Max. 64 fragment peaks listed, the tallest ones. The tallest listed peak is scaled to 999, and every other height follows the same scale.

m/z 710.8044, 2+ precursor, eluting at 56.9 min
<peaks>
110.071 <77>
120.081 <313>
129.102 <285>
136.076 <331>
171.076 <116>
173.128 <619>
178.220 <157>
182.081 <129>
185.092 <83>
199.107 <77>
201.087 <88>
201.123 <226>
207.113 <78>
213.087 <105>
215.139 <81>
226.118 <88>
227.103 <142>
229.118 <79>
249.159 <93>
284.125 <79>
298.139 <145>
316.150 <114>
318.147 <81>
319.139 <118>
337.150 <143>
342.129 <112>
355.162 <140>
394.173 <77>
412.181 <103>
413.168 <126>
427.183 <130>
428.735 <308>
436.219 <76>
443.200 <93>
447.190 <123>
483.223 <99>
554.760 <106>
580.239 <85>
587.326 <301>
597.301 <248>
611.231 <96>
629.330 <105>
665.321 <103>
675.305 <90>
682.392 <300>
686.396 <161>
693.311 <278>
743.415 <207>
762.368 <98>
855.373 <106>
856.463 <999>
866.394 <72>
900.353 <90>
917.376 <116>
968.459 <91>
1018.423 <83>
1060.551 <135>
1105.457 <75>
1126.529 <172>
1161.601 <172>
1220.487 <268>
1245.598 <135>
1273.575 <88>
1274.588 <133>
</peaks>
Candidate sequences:
1. SIDSTSSYFNHY (0.99)
Elemental formula: C63H85N15O23
Theoretical neutral mass: 1419.5943 Da
Intensity explained: 27%
Bond coverage: 6 of 11
Organism: Homo sapiens
Observed mass: 1419.594 Da
Stretches of unproven order: S1-I2, S6-N10
Annotation: 173.128 a2, 136.076 imm(Y), 120.081 imm(F), 1220.487 y10, 201.123 b2, 298.139 b3-H2O, 182.081 y1, 319.139 y2, 917.376 y7, 316.150 b3, 900.353 y7-NH3, 1018.423 y8, 110.071 imm(H), 1105.457 y9

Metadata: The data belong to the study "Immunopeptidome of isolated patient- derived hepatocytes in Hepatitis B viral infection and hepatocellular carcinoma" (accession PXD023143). The specimen is from Homo sapiens. Sample conditions: extract: HLA-I bound peptides (immunoprecipitation). The peptides under study were measured in the absence of a protease digestion step. Data were collected with HCD fragmentation on Orbitrap Fusion Lumos.